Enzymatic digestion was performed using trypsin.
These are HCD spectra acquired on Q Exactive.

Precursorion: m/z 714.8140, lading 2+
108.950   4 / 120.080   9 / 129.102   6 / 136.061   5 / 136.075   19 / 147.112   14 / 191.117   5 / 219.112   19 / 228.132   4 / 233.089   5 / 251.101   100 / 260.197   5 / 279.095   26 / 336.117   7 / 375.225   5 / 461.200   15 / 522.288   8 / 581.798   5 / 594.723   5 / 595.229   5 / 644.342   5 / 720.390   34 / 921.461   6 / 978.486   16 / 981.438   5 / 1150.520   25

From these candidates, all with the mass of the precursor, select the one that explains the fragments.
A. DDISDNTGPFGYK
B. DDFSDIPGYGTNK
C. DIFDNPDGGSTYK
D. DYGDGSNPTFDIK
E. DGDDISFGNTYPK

Pick D, DYGDGSNPTFDIK.

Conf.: probable
Peak labels:
147.112	y1 +K
260.197	y2 +I
375.225	y3 +D
522.288	y4 +F
720.390	y6 +PT
921.461	y8 +SN
978.486	y9 +G
1150.520	y11 +GD
279.095	b2 +DY
336.117	b3 +G
129.102	y1-18
251.101	a2
461.200	int. PTFD
120.080	Imm-F
136.075	Imm-Y